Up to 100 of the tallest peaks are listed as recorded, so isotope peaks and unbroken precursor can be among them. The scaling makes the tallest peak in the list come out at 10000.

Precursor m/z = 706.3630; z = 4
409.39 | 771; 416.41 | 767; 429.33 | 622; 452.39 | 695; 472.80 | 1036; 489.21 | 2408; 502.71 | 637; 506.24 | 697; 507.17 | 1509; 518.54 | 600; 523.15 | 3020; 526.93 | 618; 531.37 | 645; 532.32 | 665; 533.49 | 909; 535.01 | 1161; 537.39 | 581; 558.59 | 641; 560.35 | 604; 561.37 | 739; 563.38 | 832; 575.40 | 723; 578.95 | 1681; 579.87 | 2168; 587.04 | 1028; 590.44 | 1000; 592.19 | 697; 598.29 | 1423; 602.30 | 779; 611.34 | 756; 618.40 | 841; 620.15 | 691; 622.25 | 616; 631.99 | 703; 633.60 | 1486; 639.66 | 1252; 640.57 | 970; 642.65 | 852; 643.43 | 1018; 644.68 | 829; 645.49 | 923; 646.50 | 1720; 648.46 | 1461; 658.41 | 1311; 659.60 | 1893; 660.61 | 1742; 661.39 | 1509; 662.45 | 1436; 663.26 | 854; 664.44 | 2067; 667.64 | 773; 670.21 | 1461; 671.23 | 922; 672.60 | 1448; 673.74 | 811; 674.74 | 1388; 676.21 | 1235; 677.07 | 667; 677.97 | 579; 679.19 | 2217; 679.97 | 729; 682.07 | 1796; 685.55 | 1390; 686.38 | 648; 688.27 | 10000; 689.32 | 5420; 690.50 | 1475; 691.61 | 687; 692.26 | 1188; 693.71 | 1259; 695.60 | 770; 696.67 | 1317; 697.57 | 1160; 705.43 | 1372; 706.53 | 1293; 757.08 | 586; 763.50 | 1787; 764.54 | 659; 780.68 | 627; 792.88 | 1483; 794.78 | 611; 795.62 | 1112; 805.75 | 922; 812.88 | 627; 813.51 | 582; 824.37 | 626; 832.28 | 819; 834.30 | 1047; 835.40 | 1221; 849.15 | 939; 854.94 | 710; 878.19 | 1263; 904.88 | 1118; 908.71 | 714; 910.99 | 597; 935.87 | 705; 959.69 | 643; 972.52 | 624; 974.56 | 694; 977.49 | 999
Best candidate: VAVTGFITDFFDTLGIGSFAPTIAM[+15.9949]SK
Conf.: fairly confident, 90%
Chemical formula: C131H200N28O39S
Theoretical neutral mass: 2821.4248 Da
Precursor mass error: -0.7 ppm
Backbone bonds with an ion: 5 of 26
Neutral mass: 2821.423 Da
Residues whose order the peaks leave open: V1-F6, T8-G15, I16-F19, P21-K27
Fragment matches: b(6) (575.40); b(7) (688.27); b(7) iso1 (689.32); y(7) (763.50); b(15)²⁺ (792.88); y(8) (834.30)

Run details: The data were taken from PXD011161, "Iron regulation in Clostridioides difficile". The sample comes from Clostridioides difficile 050-P50-2011. Sample details: material: cells (cytoplasmic proteome); genotype: wild type; treatment: high iron; dose: 15 µM iron; time: exponential growth phase; medium: Clostridium difficile minimal medium (CDMM). The proteins had been digested by trypsin. For these measurements the instrument was LTQ Orbitrap Elite and fragmentation was done by CID. Expect fragment mass errors of up to 0.5 m/z.